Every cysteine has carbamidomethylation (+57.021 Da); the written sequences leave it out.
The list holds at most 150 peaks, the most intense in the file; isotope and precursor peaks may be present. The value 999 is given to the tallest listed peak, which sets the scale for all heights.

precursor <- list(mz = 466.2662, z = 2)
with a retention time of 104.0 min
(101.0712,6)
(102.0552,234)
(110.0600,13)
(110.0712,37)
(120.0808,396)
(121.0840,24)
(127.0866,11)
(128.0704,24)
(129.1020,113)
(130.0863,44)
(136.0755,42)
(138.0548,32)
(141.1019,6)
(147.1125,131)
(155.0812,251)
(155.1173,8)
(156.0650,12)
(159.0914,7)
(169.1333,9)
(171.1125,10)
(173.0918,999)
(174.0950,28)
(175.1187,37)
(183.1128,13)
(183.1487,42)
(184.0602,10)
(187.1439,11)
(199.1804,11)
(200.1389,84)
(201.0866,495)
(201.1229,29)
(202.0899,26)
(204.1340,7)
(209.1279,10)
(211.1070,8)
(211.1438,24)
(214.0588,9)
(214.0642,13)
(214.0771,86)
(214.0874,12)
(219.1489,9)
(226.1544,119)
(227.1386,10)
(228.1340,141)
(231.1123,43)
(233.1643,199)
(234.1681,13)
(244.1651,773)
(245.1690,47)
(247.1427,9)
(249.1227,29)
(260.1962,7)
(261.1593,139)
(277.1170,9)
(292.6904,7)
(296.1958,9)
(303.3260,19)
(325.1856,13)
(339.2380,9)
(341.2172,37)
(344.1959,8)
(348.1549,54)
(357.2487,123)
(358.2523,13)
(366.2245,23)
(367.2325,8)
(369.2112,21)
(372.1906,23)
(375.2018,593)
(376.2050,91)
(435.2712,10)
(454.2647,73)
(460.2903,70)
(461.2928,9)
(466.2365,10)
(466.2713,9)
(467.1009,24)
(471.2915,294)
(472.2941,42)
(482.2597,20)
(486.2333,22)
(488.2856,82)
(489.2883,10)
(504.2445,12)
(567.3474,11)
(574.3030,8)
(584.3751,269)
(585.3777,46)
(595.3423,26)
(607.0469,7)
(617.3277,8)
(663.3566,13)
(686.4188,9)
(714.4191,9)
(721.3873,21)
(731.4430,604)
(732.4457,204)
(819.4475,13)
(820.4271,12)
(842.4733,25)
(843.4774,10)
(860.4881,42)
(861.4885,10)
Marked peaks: 147.1125 is y1, 244.1651 is y2, 357.2487 is y3, 471.2915 is y4, 584.3751 is y5, 292.6904 is y5 2+, 731.4430 is y6, 366.2245 is y6 2+, 860.4881 is y7, 201.0866 is b2, 348.1549 is b3, 129.1020 is y1-H2O, 130.0863 is y1-NH3, 226.1544 is y2-H2O, 227.1386 is y2-NH3, 339.2380 is y3-H2O, 454.2647 is y4-NH3, 567.3474 is y5-NH3, 714.4191 is y6-NH3, 842.4733 is y7-H2O, 173.0918 is a2, 183.1487 is int. LP-CO, 200.1389 is int. IN-CO, 211.1438 is int. LP, 228.1340 is int. IN, 233.1643 is int. FI-CO, 249.1227 is int. EF-CO, 261.1593 is int. FI, 277.1170 is int. EF, 325.1856 is int. NLP, 341.2172 is int. INL, 375.2018 is int. FIN, 488.2856 is int. FINL, 504.2445 is int. EFIN, 102.0552 is Imm-E, 120.0808 is Imm-F, 121.0840 is Imm-F iso1, 174.0950 is a2 iso1, 202.0899 is b2 iso1, 234.1681 is int. FI-CO iso1, 245.1690 is y2 iso1, 358.2523 is y3 iso1, 376.2050 is int. FIN iso1, 472.2941 is y4 iso1, 489.2883 is int. FINL iso1, 585.3777 is y5 iso1, 732.4457 is y6 iso1, 843.4774 is y7-H2O iso1, 861.4885 is y7 iso1
Peptide matches:
1. AEFINLPK	99%
Mods: none | Molecular formula: C44H70N10O12 | Mass error: +0.4 ppm | Intensity explained: 85% | Backbone bonds with an ion: 7 of 7 | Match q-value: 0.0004

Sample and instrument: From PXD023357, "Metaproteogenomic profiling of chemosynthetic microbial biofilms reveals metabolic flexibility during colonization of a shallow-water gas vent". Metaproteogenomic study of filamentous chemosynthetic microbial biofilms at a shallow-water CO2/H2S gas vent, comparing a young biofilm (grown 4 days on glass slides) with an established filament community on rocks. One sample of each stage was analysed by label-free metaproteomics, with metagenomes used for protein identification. Sample conditions: organism: microbial mat metagenome (Epsilon- and Gammaproteobacteria); material: filamentous microbial biofilm; setting: shallow-water marine gas vent, about 3 m depth; extract: total protein, Laemmli buffer and urea, in-gel trypsin digest; method: label-free nanoLC-MS/MS, C18, Q Exactive HF, data-dependent acquisition. Protein digestion was performed with trypsin.